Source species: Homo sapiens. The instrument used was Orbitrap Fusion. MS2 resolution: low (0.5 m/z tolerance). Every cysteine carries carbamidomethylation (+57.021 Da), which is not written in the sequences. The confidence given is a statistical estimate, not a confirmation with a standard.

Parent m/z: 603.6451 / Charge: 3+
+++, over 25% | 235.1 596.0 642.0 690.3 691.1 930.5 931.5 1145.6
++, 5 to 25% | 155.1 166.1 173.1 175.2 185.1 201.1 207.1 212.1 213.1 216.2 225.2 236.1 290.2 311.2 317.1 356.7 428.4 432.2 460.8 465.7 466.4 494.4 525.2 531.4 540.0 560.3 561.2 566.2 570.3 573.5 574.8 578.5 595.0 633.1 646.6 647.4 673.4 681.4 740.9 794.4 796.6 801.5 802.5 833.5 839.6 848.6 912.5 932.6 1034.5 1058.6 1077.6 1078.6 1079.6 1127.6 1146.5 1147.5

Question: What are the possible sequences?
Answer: LSQTPHSQPPR(+10)PGTCK(+8) - 99%

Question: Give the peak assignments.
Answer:
155.1: y1
570.3: y5
833.5: y7
930.5: y8
465.7: y8++
1058.6: y9
1145.6: y10
573.5: y10++
642.0: y11++
428.4: y11+++
690.3: y12++
460.8: y12+++
740.9: y13++
494.4: y13+++
848.6: y15++
566.2: y15+++
201.1: b2
173.1: a2
311.2: b3-H2O or y8+++
931.5: y8 isotope
1146.5: y10 isotope

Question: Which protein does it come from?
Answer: Death domain-associated protein 6 (DAXX, Q9UER7), residues 706 to 721.

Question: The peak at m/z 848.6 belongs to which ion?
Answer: Peak m/z 848.6 -> y15++: the last 15 residues (SQTPHSQPPRPGTCK), charge 2+.